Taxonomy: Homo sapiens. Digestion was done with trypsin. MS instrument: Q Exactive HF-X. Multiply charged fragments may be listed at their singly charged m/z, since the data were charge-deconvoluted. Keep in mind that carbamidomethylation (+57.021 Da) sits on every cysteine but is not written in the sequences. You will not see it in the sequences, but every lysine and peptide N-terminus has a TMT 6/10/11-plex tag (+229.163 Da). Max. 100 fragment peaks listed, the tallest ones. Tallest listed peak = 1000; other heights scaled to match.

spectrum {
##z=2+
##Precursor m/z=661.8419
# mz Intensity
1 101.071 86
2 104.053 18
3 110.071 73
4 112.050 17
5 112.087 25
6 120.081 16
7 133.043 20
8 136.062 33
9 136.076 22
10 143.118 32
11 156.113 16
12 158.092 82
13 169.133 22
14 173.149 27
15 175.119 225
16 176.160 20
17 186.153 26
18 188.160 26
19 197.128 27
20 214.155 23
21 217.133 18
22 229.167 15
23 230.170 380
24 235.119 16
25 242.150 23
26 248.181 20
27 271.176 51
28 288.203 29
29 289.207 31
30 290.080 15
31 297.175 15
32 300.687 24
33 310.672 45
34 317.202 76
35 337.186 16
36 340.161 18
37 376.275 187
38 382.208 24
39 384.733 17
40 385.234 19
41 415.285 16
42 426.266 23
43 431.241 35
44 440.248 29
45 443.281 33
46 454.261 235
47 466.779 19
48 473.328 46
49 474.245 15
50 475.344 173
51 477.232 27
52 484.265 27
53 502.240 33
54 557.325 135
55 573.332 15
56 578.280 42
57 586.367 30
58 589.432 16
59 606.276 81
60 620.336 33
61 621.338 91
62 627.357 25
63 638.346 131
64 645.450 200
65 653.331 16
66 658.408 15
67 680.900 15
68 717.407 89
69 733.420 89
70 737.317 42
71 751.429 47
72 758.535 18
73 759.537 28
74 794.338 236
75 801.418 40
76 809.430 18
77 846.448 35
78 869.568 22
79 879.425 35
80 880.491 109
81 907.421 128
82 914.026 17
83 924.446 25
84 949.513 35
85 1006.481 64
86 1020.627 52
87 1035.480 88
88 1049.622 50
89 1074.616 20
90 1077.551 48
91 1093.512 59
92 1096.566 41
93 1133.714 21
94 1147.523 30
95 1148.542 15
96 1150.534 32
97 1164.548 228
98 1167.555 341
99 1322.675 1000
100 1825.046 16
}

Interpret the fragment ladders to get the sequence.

Neutral precursor mass: 1321.669 Da, from m/z 661.8419 at charge 2+.

The y series goes from the C-terminus, and its starting value is water plus a proton (19.018):
y1 175.119: +156.101 = R
y2 288.203: +113.084 = L/I
y? 586.367: +298.164 = an unresolved gap
y? 717.407: +131.040 = M
y? 846.448: +129.041 = E
y? 1006.481: +160.033 = C(+57.02)
End of the y ladder to MH+: 316.20 = S with the terminal +229.16

The b-ion series, read from the N-terminus, with a start of 1.007 (one proton):
b1 317.202: +316.195 = S with the terminal +229.16
b2 477.232: +160.030 = C(+57.02)
b3 606.276: +129.044 = E
b4 737.317: +131.041 = M
b5 794.338: +57.021 = G
b6 907.421: +113.083 = L/I
b7 1035.480: +128.059 = Q
The last b ion falls 269.19 short of MH+ minus water, which corresponds to a gap that may be L/I + R (this step gives no order)

This spectrum was matched to SCEMGLQLR, which has a computed mass of 1321.669 Da. Caveat: nothing in these steps tells L from I.

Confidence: 99%
Explained peaks: 101.071 [Q immonium], 104.053 [M immonium], 112.087 [R-NH3 immonium], 133.043 [C(cam) immonium], 158.092 [y1-NH3], 175.119 [y1], 230.170 [whole tag], 271.176 [y2-NH3], 288.203 [y2], 289.207 [a1], 317.202 [b1], 477.232 [b2], 578.280 [a3], 586.367 [y5], 606.276 [b3], 653.331 [precursor-NH3^2], 717.407 [y6], 737.317 [b4], 794.338 [b5], 846.448 [y7], 879.425 [a6], 907.421 [b6], 1006.481 [y8], 1035.480 [b7], 1322.675 [precursor]